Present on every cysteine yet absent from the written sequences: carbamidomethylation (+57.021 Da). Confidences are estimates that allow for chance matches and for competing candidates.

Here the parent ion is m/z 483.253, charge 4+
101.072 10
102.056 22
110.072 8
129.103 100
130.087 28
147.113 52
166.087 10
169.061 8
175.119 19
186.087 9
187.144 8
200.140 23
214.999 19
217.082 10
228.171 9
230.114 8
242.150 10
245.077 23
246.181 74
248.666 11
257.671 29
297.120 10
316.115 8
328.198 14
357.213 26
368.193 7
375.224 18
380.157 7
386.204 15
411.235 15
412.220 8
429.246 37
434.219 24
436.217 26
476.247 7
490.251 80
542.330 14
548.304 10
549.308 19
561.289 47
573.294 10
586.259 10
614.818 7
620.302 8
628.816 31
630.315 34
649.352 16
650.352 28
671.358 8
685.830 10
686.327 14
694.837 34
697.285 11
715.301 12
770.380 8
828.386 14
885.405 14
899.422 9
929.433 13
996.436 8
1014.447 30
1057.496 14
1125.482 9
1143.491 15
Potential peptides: {"AKQTLENERGELAN(deam)EVK": "very high, 99%"}
Calculated monoisotopic mass: 1928.9803 Da; Intensity explained: 61%; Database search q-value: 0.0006; From protein: Myosin-9 (MYH9, P35579); Taxon: Homo sapiens; Observed mass: 1928.983 Da
Peak identities: y_1 at 147.113 | y_2 at 246.181 | y_3 at 375.224 | y_4 at 490.251 | y_5 at 561.289 | y_10^2 at 573.294 | y_11^2 at 630.315 | y_12^2 at 694.837 | b_2 at 200.140 | b_3 at 328.198 | b_4 at 429.246 | b_5 at 542.330 | b_11^2 at 628.816 | y_1-18 at 129.103 | y_1-17 at 130.087 | y_2-18 at 228.171 | y_3-18 at 357.213 | y_12-18^2 at 685.830 | y_12-17^2 at 686.327 | b_4-18 at 411.235 | b_4-17 at 412.220 | b_11-17^2 at 620.302 | internal N(deam)E-28 at 217.082 | internal QT at 230.114 | internal N(deam)E at 245.077 | internal AN(deam)E at 316.115 | Q immonium at 101.072 | E immonium at 102.056

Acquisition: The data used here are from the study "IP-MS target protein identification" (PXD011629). The sample: material: SDS-PAGE gel band of immunoprecipitate; treatment: immunoprecipitation with monoclonal antibody; extract: antibody pull-down, in-gel digest. The enzyme used for digestion was trypsin. Fragmentation: HCD.